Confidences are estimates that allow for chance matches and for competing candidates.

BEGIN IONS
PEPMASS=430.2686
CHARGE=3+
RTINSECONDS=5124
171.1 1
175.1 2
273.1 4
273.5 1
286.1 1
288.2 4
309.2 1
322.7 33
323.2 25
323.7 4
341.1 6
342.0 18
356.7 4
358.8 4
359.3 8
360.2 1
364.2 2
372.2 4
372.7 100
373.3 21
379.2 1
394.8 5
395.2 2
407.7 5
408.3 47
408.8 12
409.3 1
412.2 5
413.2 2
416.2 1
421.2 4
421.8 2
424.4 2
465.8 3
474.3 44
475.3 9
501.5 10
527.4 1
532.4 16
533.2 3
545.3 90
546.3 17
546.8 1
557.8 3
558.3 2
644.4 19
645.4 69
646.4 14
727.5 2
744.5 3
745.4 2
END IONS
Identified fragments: y5^2 273.1 | y2 288.2 | y6^2 322.7 | y3 359.3 | y3 M+1 360.2 | b5^2 372.7 | y8^2 407.7 | b7^2 465.8 | y4 474.3 | b8^2 501.5 | b3 532.4 | b3 M+1 533.2 | y5 545.3 | y5 M+1 546.3 | b9^2 557.8 | y6 644.4 | b4 645.4 | b4 M+1 646.4 | b5 744.5 | b5 M+1 745.4
Possible peptides:
1) (tmtpro)-GLGLVADALR (0.99)
PTMs: a TMTpro tag on the N-terminus
Elemental formula: C51[13C]7H102N14[15N]2O16
Calculated mass: 1287.7835 Da
Precursor error: +0.3 ppm
Share of listed intensity explained: 70%
Bond coverage: 8 of 9
Protein: Zinc protease (KY5_5974, A0A291QHB9)
Residues: 122-131
Order taken from the database: G1-L2

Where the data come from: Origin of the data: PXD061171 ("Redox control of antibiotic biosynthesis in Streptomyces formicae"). organism=Streptomyces formicae. Digestion protease: trypsin. Instrument: Orbitrap Eclipse; fragmentation: CID. Low-resolution MS/MS; allow 0.5 m/z on fragment masses.